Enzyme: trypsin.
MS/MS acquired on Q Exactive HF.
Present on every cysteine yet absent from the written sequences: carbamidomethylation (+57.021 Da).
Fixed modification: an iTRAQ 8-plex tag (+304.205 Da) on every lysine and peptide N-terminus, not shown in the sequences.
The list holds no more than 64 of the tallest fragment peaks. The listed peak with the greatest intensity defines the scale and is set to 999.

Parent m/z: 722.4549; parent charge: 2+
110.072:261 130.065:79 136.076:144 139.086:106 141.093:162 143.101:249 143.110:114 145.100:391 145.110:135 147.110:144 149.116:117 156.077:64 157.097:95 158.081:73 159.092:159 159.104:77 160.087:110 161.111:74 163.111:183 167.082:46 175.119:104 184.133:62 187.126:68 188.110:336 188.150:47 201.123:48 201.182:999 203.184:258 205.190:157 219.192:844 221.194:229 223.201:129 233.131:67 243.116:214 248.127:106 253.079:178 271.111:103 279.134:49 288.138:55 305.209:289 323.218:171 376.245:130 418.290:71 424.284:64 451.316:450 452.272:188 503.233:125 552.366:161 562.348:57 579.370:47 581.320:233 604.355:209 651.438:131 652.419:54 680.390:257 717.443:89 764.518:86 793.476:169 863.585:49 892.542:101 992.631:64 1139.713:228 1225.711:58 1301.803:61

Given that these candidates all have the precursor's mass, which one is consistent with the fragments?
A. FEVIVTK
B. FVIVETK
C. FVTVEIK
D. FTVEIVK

Option A, FEVIVTK.

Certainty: 99%
Peak labels: 451.316 y1 | 552.366 y2 | 651.438 y3 | 764.518 y4 | 863.585 y5 | 992.631 y6 | 452.272 b1 | 581.320 b2 | 680.390 b3 | 793.476 b4 | 892.542 b5 | 424.284 a1 | 305.209 tag ion